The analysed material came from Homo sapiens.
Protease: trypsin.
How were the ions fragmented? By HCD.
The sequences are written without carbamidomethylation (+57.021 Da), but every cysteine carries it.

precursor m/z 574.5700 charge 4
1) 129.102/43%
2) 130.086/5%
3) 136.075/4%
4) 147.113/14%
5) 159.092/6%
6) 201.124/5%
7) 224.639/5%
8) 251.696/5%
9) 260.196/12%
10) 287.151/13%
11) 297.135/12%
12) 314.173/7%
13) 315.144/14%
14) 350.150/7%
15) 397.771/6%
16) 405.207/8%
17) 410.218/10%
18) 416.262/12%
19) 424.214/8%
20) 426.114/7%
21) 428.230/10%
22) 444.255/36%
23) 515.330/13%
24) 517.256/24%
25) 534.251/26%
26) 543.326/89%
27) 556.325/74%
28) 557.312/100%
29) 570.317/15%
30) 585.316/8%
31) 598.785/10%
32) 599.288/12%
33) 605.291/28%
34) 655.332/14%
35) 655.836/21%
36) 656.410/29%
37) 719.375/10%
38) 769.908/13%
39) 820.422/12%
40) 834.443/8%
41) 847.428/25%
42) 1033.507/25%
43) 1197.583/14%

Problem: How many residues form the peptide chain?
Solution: 20 residues in total.

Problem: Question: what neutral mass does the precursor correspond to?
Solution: Mass (neutral) 2294.251 Da, computed as (m/z − 1.00728) × 4.

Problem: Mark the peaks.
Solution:
- b5+, 543.326
- b4+, 444.255
- b6+, 656.410
- y5+, 605.291
- y4+, 534.251
- y8+, 847.428
- y9+, 1033.507
- y9++, 517.256
- y11++ isotope, 655.836
- p-NH3++++, 570.317
- y11++, 655.332
- a5+, 515.330
- y13++, 769.908
- y10++ isotope, 599.288
- a4+, 416.262
- y14++, 820.422
- y10++, 598.785
- y12++, 719.375
- y8++, 424.214
- y3+, 405.207
- YW internal, 350.150
- imm(W), 159.092
- SL internal, 201.124
- imm(Y), 136.075

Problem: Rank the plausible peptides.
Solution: RSSLVITTKLYWGGKAETER
Match confidence: 0.90
Runners-up: none

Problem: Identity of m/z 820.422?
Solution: The ion y14++ gives the peak at m/z 820.422; it corresponds to the last 14 residues (TTKLYWGGKAETER), charge 2+.